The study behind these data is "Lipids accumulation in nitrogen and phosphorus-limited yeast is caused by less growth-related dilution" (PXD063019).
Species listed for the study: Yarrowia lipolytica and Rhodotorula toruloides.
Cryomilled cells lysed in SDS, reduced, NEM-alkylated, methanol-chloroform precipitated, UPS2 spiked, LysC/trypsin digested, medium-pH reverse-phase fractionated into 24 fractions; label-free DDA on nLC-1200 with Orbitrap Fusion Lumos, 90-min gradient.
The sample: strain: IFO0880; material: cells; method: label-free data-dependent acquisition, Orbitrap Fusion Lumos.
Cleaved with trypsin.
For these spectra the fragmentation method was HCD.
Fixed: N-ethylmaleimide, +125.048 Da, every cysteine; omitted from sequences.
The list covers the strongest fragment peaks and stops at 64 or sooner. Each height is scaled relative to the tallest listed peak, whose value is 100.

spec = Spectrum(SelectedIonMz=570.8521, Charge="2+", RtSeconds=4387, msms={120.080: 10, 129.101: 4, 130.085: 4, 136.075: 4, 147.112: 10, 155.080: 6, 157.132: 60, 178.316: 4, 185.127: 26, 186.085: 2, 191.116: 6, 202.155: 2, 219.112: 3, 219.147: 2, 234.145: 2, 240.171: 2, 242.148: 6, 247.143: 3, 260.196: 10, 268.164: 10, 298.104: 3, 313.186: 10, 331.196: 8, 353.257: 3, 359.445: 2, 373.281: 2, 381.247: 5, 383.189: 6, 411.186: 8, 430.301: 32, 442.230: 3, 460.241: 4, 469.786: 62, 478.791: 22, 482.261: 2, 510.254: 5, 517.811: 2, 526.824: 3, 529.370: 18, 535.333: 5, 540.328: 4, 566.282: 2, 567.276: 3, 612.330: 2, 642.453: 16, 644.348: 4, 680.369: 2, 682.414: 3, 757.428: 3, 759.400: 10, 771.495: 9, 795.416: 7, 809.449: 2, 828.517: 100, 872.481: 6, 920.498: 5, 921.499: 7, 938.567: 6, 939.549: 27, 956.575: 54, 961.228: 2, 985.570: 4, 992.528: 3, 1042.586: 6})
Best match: ALQGELVGLLK
Match probability: 99%
Lower-ranked matches: none close
Mods: none
Molecular formula: C52H93N13O15
Calculated mass: 1139.6914 Da
Precursor mass error: -1.5 ppm
Intensity explained: 73%
Bonds covered: 10 of 10
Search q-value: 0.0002
Measured neutral mass: 1139.690 Da
Stretches of unproven order: none
Annotated peaks: y1-H2O 129.101; y1-NH3 130.085; y1 147.112; a2 157.132; b2 185.127; QG internal 186.085; LQ internal 242.148; y2 260.196; b3 313.186; y3 373.281; y4 430.301; y9-H2O++ 469.786; y9++ 478.791; y10-NH3++ 526.824; y5 529.370; y10++ 535.333; b6 612.330; y6 642.453; y7 771.495; y8 828.517; y9-H2O 938.567; y9-NH3 939.549; y9 956.575